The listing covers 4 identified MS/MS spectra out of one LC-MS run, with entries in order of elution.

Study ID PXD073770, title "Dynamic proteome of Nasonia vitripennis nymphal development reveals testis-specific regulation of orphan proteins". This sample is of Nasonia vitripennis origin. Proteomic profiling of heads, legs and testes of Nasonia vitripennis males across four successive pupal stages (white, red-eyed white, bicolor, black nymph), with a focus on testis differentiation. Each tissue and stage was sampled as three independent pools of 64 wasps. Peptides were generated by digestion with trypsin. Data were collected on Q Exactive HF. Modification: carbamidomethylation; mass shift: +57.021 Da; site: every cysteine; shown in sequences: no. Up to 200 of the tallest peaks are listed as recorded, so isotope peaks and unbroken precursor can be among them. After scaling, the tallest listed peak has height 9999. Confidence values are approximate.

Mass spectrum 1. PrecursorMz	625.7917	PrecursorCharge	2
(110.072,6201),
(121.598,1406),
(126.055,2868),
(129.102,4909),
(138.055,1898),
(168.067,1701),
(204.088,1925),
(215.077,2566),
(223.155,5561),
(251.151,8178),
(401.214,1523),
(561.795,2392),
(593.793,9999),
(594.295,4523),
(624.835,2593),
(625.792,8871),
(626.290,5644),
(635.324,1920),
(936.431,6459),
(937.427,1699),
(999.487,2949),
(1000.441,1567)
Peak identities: Imm-H (110.07); a2 (223.16); b2 (251.15); y3 (401.21); precursor-CH4SO++ (593.79); precursor-CH4SO++ iso1 (594.30); precursor++ (625.79); precursor++ iso1 (626.29); y5 (635.32); y8-CH4SO (936.43); y8-CH4SO iso1 (937.43); y8 (1000.44)
Possible peptides:
#1 HLAM[+15.9949]M[+15.9949]PHPER (90%)
Precursor error: -0.6 ppm | Observed mass: 1249.569 Da | Order not shown by the fragments: H1-L2, A3-M5, P6-H7, P8-R10

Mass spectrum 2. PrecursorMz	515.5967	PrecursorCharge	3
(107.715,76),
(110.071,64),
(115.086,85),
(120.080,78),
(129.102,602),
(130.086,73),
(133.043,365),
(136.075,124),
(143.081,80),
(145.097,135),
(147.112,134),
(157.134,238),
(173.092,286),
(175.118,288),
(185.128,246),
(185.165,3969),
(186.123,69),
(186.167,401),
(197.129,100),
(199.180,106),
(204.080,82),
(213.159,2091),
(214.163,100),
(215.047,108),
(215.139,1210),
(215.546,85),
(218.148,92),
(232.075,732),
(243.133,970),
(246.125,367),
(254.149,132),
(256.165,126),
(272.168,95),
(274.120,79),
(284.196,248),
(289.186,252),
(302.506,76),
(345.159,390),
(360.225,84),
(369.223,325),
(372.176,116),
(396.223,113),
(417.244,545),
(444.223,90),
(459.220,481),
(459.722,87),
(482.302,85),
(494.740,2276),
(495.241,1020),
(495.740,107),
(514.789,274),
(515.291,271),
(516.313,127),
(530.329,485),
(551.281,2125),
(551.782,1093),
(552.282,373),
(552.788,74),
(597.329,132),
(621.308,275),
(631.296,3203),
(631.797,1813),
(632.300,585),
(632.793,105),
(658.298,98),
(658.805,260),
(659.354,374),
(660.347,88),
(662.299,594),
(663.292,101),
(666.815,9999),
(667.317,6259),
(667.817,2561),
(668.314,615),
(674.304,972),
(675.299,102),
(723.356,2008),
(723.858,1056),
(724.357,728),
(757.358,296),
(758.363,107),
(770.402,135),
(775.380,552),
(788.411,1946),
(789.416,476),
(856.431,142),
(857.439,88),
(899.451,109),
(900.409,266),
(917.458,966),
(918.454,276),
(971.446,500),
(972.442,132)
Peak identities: Imm-C(cam) (133.04); internal LA-CO (157.13); y1 (175.12); internal LA (185.13); a2 (185.17); a2 iso1 (186.17); internal AC-CO (204.08); b2 (213.16); b2 iso1 (214.16); internal AC (232.08); internal CI-CO (246.13); internal CI (274.12); b3 (284.20); internal LAC (345.16); b4 (444.22); y8++ (459.22); y8++ iso1 (459.72); y9++ (494.74); y9++ iso1 (495.24); y9++ iso2 (495.74); y10++ (551.28); y10++ iso1 (551.78); y10++ iso2 (552.28); y10++ iso3 (552.79); y11++ (631.30); y11++ iso1 (631.80); y11++ iso2 (632.30); y12-NH3++ (658.30); y12++ (666.82); y12++ iso1 (667.32); y12++ iso2 (667.82); y12++ iso3 (668.31); y6 (674.30); y13++ (723.36); y13++ iso1 (723.86); y13++ iso2 (724.36); y8-NH3 (900.41); y9-NH3 (971.45); y9-NH3 iso1 (972.44)
Possible peptides:
#1 VLACIASRPGQCGR (99%)
Precursor error: -1.9 ppm | Observed mass: 1543.768 Da | Order not shown by the fragments: S7-R8, P9-G13
Probably mixed in: IEEELGAAAK, 2+, precursor 515.77. Ions: y1 (147.11); y2 (218.15); b2 (243.13); y3 (289.19); y4 (360.23); b3 (372.18); y5 (417.24); y6 (530.33); y8 (788.41); y9 (917.46)

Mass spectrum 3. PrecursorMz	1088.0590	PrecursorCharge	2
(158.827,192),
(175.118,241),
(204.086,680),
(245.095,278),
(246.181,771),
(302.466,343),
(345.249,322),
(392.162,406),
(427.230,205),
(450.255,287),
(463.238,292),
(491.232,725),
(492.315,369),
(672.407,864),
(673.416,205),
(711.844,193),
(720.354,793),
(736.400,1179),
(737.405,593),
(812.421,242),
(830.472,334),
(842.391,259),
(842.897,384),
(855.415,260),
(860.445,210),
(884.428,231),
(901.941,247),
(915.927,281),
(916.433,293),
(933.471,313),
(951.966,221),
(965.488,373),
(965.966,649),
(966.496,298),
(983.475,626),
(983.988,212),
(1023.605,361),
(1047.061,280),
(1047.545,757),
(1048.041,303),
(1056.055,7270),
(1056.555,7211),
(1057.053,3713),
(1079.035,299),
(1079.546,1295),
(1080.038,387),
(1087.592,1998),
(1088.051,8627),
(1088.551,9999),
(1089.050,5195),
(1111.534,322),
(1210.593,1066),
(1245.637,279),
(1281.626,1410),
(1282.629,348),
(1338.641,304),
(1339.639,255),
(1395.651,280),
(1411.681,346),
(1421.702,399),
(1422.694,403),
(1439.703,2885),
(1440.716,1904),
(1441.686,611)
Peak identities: internal PM[+15.9949] (245.10); y2 (246.18); y3 (345.25); internal PM[+15.9949]F (392.16); internal QQVA (427.23); b4 (450.26); internal PM[+15.9949]FV (491.23); y4 (492.32); y6-CH4SO (672.41); y6-CH4SO iso1 (673.42); b13-NH3++ (711.84); b13++ (720.35); y6 (736.40); y6 iso1 (737.41); y8-CH4SO (830.47); b15++ (842.39); b15++ iso1 (842.90); b7 (855.42); b16++ (915.93); b16++ iso1 (916.43); b8 (983.48); y10-NH3 (1047.55); precursor-CH4SO++ (1056.06); precursor-CH4SO++ iso1 (1056.56); precursor-CH4SO++ iso2 (1057.05); precursor-H2O++ (1079.04); precursor-NH3++ (1079.55); precursor++ (1088.05); precursor++ iso1 (1088.55); precursor++ iso2 (1089.05); b9 (1111.53); b10 (1210.59); b11 (1281.63); b11 iso1 (1282.63); b12 (1338.64); b12 iso1 (1339.64); b13-H2O (1421.70); b13-NH3 (1422.69); b13 (1439.70); b13 iso1 (1440.72)
Possible peptides:
#1 RGHVFEEQQVAGTPM[+15.9949]FVVK (99%)
Precursor error: +4.2 ppm | Observed mass: 2174.103 Da | Order not shown by the fragments: R1-V4, F5-E7, P14-M15, V18-K19

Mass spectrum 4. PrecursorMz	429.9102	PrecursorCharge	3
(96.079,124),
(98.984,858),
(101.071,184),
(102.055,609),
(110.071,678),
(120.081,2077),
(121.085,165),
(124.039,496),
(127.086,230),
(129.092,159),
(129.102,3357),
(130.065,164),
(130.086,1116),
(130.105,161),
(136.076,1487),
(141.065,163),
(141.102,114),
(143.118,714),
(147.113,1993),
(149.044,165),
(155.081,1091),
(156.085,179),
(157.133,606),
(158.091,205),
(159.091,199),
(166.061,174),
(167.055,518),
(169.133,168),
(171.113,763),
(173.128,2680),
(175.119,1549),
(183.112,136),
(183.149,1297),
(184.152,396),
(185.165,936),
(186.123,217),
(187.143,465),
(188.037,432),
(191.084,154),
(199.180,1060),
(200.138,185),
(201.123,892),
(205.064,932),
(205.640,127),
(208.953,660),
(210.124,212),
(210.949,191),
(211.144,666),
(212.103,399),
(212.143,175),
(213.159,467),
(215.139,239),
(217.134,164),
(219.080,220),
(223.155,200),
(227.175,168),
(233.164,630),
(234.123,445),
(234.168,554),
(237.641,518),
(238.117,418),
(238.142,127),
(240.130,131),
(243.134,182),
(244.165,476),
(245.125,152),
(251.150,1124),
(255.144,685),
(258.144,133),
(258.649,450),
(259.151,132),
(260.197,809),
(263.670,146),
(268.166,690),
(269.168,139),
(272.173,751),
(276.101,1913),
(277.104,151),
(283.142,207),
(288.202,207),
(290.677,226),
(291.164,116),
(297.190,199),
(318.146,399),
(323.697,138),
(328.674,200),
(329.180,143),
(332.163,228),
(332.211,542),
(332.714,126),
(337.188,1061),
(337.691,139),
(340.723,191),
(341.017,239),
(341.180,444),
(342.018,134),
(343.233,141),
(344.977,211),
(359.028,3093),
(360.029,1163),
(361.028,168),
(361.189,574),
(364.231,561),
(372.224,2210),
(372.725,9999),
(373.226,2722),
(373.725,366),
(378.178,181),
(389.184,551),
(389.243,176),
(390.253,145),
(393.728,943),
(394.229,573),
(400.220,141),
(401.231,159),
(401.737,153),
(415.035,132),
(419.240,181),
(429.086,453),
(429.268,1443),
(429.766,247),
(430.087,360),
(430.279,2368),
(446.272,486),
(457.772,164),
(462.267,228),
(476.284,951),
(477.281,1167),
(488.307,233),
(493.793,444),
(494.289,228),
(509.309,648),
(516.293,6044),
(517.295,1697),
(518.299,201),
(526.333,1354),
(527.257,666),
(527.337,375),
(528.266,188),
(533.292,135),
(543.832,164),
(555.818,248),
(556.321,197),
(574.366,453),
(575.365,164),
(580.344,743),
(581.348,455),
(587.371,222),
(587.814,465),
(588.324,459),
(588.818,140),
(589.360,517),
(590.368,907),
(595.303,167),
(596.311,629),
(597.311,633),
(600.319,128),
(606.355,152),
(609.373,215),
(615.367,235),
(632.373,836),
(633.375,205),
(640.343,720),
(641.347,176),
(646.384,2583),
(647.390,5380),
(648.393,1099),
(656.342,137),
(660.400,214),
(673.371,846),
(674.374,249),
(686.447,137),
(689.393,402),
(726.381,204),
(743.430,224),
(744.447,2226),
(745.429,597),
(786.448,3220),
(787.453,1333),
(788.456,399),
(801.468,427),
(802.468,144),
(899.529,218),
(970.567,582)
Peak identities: y1-H2O (129.10); y1-NH3 (130.09); y1-H2O iso1 (130.11); a2 (143.12); y1 (147.11); Imm-W (159.09); b2 (171.11); y2 (260.20); b3 (318.15); a4 (361.19); b4 (389.18); y6++ (393.73); y6++ iso1 (394.23); y3 (446.27); y10-CH4SO++ (555.82); y10-CH4SO++ iso1 (556.32); y4 (574.37); y4 iso1 (575.37); y10++ (587.81); y5 (689.39); y6 (786.45); y6 iso1 (787.45); y6 iso2 (788.46); y7 (899.53); y8 (970.57)
Possible peptides:
#1 LGM[+15.9949]AIPDKWIK (90%)
Precursor error: +2.4 ppm | Observed mass: 1286.709 Da | Order not shown by the fragments: none
Probably mixed in: KLAVNM[+15.9949]VPFPR, 3+, precursor 429.91. Ions: y1 (175.12); y2 (272.17); y3 (419.24); y4 (516.29); b5 (526.33); b6 (673.37)